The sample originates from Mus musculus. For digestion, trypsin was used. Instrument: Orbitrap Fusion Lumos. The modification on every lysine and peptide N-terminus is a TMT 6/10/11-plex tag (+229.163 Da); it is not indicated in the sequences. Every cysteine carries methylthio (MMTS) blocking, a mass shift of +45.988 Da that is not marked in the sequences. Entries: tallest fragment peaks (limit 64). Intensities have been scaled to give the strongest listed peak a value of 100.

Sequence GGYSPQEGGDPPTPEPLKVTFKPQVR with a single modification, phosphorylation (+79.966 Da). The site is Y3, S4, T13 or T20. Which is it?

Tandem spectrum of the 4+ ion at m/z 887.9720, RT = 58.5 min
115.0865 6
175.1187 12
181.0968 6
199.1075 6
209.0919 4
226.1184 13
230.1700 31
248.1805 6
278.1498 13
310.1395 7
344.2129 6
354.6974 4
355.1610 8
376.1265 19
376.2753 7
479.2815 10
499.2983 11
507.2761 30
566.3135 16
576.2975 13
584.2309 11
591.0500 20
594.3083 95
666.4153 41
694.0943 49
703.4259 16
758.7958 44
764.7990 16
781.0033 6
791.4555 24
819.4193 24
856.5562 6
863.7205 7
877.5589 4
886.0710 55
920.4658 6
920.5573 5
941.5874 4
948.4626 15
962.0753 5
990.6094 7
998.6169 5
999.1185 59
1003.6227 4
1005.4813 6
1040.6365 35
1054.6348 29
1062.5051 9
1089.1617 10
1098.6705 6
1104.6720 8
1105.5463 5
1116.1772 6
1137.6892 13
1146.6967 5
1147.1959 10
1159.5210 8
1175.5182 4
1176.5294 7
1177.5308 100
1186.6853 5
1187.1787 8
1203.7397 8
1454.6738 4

The location is T13: GGYSPQEGGDPPT(ph)PEPLKVTFKPQVR. T13 fits y_13+++ at 666.4153, y_11++ at 886.0710 and y_13++ at 999.1185; the alternative, T20, fails to. Looking at b_4 at 594.3083, b_6 at 819.4193 and b_10 at 1177.5308, the match is with T13, not with S4. T13 accounts for b_3 at 507.2761, b_4 at 594.3083 and b_10 at 1177.5308, which Y3 cannot do.

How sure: near certain, 99%
Fragment annotation: y_1 = 175.1187 | y_4 = 499.2983 | y_5 = 856.5562 | y_6 = 1003.6227 | y_7 = 1104.6720 | y_8 = 1203.7397 | y_9++ = 781.0033 | y_11++ = 886.0710 | y_11+++ = 591.0500 | y_13++ = 999.1185 | y_13+++ = 666.4153 | y_16++ = 1186.6853 | y_16+++ = 791.4555 | b_2 = 344.2129 | b_3 = 507.2761 | b_4 = 594.3083 | b_6 = 819.4193 | b_7 = 948.4626 | b_8 = 1005.4813 | b_9 = 1062.5051 | b_10 = 1177.5308 | y_11-NH3++ = 877.5589 | y_12-H2O++ = 941.5874 | y_13-NH3++ = 990.6094 | y_14-H3PO4++ = 1040.6365 | y_15-H3PO4++ = 1089.1617 | y_16-H3PO4++ = 1137.6892 | b_4-H2O = 576.2975 | b_10-H2O = 1159.5210 | b_13-H3PO4 = 1454.6738 | a_3 = 479.2815 | a_4 = 566.3135 | a_7 = 920.4658 | int(PQ) = 226.1184 | int(DPP) = 310.1395 | int(PQE) = 355.1610 | int(PPT(ph)) = 376.1265 | int(PQEGGD) = 584.2309 | whole tag = 230.1700 | y_16++ isotope = 1187.1787